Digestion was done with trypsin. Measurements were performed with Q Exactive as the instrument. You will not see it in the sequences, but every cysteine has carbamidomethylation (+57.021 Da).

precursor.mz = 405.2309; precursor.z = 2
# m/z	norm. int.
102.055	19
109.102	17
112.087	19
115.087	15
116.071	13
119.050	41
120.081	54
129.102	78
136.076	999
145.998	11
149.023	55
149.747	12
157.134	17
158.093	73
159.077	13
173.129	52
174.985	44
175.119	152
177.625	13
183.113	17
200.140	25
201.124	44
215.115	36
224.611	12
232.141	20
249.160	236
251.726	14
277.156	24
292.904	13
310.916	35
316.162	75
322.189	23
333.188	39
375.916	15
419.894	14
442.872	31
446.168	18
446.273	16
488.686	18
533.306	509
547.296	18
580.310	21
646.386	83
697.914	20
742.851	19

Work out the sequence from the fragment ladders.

Precursor record: m/z 405.2309 | charge 2+ | neutral mass 808.447 Da.

y ions in order from the C-terminus, measured from water plus a proton (19.018):
y1 175.119: +156.101 = R
y2 232.141: +57.022 = G
y3 333.188: +101.047 = T
y4 446.273: +113.085 = L/I
y5 533.306: +87.033 = S
y6 646.386: +113.080 = L/I
Between the last y ion and the whole peptide (MH+): 163.07 = Y

Match: YLSITGR, calculated mass 808.444 Da. Caveat: nothing in these steps tells L from I.

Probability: 99%
Peak assignments:
- Imm-R-NH3, 112.087
- Imm-Y, 136.076
- y(1)-NH3, 158.093
- int. TG, 159.077
- int. LS-CO, 173.129
- y(1), 175.119
- int. LS-H2O, 183.113
- int. LS, 201.124
- y(2)-NH3, 215.115
- y(2), 232.141
- a(2), 249.160
- b(2), 277.156
- y(3)-NH3, 316.162
- y(3), 333.188
- y(4), 446.273
- y(5), 533.306
- y(6), 646.386